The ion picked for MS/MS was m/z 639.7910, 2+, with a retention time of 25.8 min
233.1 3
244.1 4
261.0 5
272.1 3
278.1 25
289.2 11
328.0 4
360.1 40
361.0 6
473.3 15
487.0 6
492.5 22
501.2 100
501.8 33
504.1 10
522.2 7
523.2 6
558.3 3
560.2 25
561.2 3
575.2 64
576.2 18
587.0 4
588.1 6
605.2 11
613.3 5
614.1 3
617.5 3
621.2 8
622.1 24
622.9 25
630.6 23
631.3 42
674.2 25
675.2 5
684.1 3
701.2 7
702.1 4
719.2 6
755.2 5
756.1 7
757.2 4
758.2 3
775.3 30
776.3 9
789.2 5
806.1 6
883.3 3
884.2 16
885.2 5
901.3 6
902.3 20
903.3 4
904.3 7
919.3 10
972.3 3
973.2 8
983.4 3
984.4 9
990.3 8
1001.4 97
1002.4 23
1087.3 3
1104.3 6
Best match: M(diox)NPETNSIANR - strong, 85%; alternatively other - very weak, 15%
Theoretical neutral mass: 1277.5670 Da; Error: +0.3 ppm; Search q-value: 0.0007; Taxon: Escherichia coli
What each peak is: 289.2: y2; 360.1: y3; 473.3: y4; 560.2: y5; 674.2: y6; 775.3: y7; 904.3: y8; 1001.4: y9; 501.2: y9^2+; 558.3: y10^2+; 278.1: b2; 504.1: b4; 605.2: b5; 719.2: b6; 806.1: b7; 919.3: b8; 990.3: b9; 1104.3: b10; 272.1: y2-NH3; 983.4: y9-H2O; 984.4: y9-NH3; 261.0: b2-NH3; 487.0: b4-NH3; 588.1: b5-NH3; 701.2: b6-H2O; 789.2: b7-NH3; 901.3: b8-H2O; 902.3: b8-NH3; 972.3: b9-H2O; 1087.3: b10-NH3; 630.6: parent-H2O^2+; 361.0: y3 13C; 561.2: y5 13C; 675.2: y6 13C; 776.3: y7 13C; 903.3: b8-NH3 13C; 1002.4: y9 13C

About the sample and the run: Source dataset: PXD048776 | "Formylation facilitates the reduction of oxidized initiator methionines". The material is from Escherichia coli. The study asks how formylation or acetylation of initiator methionines affects their oxidation and their enzymatic reduction by methionine sulfoxide reductases. These two runs appear to be in vitro assays of a formylated MobB N-terminal substrate reduced by MsrA or by MsrB. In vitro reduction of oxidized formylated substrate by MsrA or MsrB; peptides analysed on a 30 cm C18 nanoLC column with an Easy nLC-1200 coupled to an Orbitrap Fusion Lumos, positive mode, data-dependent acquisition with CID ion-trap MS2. Sample details: method: C18 nanoLC, Orbitrap Fusion Lumos, positive mode, DDA CID. Digestion protease: trypsin. The spectra were recorded with CID fragmentation. The fragment scans are low resolution (about ±0.5 m/z).